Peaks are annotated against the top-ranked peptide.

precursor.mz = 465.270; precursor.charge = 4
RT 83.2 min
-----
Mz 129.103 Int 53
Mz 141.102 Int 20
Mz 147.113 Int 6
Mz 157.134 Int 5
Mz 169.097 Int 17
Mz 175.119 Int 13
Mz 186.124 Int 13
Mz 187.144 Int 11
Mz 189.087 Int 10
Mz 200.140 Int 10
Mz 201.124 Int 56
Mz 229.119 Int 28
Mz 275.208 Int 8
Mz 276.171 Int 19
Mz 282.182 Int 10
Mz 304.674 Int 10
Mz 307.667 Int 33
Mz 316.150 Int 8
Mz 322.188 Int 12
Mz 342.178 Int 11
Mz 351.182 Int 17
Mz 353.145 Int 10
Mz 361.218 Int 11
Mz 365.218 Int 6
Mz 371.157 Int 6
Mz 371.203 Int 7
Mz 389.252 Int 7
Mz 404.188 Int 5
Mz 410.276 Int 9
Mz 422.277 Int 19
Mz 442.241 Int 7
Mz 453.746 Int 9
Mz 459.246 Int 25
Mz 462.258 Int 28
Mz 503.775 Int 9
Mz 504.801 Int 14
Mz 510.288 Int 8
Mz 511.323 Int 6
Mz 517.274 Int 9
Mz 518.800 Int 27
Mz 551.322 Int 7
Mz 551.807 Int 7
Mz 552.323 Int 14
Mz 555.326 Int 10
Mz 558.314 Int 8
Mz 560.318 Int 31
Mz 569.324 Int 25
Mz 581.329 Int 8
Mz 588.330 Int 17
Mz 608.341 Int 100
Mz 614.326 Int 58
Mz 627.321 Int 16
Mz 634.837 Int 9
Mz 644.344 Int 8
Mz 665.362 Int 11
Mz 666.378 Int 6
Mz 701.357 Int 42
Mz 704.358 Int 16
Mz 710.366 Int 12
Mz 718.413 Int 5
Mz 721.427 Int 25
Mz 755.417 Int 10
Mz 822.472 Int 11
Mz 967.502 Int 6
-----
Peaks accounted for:
- 147.113: y(1) +K
- 275.208: y(2) +K
- 422.277: y(3) +F
- 551.322: y(4) +E
- 608.341: y(5) +G
- 304.674: y(5)++
- 721.427: y(6) +I
- 361.218: y(6)++
- 822.472: y(7) +T
- 552.323: y(10)++ +PAL
- 558.314: y(16)+++
- 371.203: b(3) +K[Carbamidomethyl]GQ
- 442.241: b(4) +A
- 627.321: b(6) +GQ
- 755.417: b(7) +K
- 462.258: b(9)++ +PA
- 518.800: b(10)++ +L
- 569.324: b(11)++ +T
- 129.103: y(1)-H2O
- 453.746: b(9)-NH3++
- 510.288: b(10)-NH3++
- 560.318: b(11)-H2O++
- 282.182: int. PAL
- 410.276: int. KPAL
Top hit: K[Carbamidomethyl]GQAGQKPALTIGEFKK [45%]; else [Carbamidomethyl]-KGQAGQKPALTIGEFKK [25%]
Positional isomers that this scan does not fully resolve.

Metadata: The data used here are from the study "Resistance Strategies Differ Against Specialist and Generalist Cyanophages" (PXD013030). Conditions of this sample: organism: Synechococcus; treatment: cyanophage infection. Peptides were produced with trypsin as the protease. Spectra were acquired by HCD fragmentation; the instrument was Q Exactive.